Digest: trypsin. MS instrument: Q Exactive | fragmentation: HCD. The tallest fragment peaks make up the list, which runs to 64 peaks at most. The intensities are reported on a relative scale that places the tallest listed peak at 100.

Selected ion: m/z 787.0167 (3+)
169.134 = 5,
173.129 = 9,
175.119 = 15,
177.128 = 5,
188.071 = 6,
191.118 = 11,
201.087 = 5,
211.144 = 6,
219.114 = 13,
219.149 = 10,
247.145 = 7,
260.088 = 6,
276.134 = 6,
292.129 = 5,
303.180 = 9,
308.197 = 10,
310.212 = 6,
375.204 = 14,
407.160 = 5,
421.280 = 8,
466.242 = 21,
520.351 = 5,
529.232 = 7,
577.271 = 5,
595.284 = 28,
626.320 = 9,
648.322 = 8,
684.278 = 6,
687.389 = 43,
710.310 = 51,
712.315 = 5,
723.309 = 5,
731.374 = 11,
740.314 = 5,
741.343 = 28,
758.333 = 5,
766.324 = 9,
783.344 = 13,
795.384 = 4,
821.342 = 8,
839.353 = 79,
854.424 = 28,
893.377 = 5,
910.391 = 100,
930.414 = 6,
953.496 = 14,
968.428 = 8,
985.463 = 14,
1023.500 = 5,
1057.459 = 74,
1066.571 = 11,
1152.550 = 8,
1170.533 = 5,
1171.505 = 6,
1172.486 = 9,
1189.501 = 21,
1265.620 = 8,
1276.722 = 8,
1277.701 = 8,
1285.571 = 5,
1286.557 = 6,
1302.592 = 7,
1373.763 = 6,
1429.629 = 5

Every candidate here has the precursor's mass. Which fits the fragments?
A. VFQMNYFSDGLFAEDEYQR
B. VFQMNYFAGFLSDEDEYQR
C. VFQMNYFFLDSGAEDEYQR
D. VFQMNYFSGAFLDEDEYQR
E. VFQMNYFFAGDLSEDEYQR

A
b and y ions matched in the spectrum: 17 for A, 11 for B, 12 for C, 12 for D and 11 for E.

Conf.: 99%
Peak annotations: 175.12 y1, 191.12 int(FA-CO), 201.09 int(AE), 219.11 int(FA), 219.15 a2, 247.15 b2, 260.09 int(SDG), 276.13 int(FQ), 292.13 int(YQ), 303.18 y2, 375.20 b3, 407.16 int(FSDG), 466.24 y3, 529.23 y8++, 577.27 y4-H2O, 595.28 y4, 710.31 y5, 766.32 b6-NH3, 783.34 b6, 821.34 y6-H2O, 839.35 y6, 910.39 y7, 930.41 b7, 1057.46 y8, 1170.53 y9, 1189.50 b10, 1302.59 b11, 1429.63 y12